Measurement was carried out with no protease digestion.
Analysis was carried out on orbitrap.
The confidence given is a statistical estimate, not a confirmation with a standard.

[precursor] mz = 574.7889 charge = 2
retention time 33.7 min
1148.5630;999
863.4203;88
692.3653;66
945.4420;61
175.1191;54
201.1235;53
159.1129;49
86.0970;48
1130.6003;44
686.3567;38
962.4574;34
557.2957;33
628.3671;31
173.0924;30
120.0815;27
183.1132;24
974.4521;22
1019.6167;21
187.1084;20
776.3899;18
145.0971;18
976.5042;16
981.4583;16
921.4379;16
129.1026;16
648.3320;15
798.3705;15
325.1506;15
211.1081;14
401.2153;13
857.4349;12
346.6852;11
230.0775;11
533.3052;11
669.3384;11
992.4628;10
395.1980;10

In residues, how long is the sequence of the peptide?
9 residues in total.

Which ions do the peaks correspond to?
175.1191  y1 +R
401.2153  y3 +PE
686.3567  y5 +ER
962.4574  y7 +FE
187.1084  b2 +SV
974.4521  b8
669.3384  y5-NH3
798.3705  y6-NH3
945.4420  y7-NH3
159.1129  a2
1148.5630  p
120.0815  imm F

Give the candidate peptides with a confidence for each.
SVFEERPER
Probability: 95%